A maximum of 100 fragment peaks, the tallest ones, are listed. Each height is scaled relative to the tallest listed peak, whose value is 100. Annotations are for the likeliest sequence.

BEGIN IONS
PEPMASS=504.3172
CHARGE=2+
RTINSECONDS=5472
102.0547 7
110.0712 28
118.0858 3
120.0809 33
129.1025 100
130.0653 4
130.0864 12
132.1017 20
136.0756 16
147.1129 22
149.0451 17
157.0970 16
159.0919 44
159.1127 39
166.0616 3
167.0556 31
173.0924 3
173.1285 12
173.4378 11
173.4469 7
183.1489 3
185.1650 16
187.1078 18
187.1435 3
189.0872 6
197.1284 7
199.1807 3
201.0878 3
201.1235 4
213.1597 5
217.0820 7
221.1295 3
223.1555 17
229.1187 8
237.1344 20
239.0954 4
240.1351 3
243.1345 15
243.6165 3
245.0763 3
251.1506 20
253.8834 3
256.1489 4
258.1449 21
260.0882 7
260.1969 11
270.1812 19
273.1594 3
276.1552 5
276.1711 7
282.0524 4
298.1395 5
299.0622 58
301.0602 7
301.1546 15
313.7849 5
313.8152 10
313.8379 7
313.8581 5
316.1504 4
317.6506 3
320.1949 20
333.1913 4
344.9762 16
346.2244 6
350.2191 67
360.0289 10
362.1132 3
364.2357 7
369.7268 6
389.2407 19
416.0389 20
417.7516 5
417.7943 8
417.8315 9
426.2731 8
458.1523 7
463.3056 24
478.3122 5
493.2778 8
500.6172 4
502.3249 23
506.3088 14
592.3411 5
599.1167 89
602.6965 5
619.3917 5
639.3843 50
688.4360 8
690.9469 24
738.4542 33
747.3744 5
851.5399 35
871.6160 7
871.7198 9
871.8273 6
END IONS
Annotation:
147.1129 y(1) +K
276.1552 y(2) +E
389.2407 y(3) +I
502.3249 y(4) +I
639.3843 y(5) +H
320.1949 y(5)++
738.4542 y(6) +V
369.7268 y(6)++
851.5399 y(7) +I
426.2731 y(7)++
157.0970 b(2) +GV
270.1812 b(3) +I
506.3088 b(5) +VH
619.3917 b(6) +I
130.0864 y(1)-NH3
258.1449 y(2)-H2O
417.7516 y(7)-NH3++
129.1025 a(2)
478.3122 a(5)
350.2191 int. IVH
364.2357 int. HII
463.3056 int. IVHI
493.2778 int. HIIE
102.0547 imm. E
110.0712 imm. H
Call: GVIVHIIEK (99%)
Formula: C47H82N12O12; Calculated mass: 1006.6175 Da; Mass error: +2.3 ppm; Share of listed intensity explained: 41%; Backbone bonds with an ion: 7 of 8; From protein: Proteasome subunit beta type-3 (PSMB3, P49720); Protein positions: 184-192; Observed mass: 1006.620 Da; Stretches of unproven order: G1-V2

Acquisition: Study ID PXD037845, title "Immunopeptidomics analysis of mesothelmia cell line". The sample derives from Homo sapiens. No enzymatic digestion preceded the measurement of these peptides. The instrument in this experiment was Orbitrap Fusion.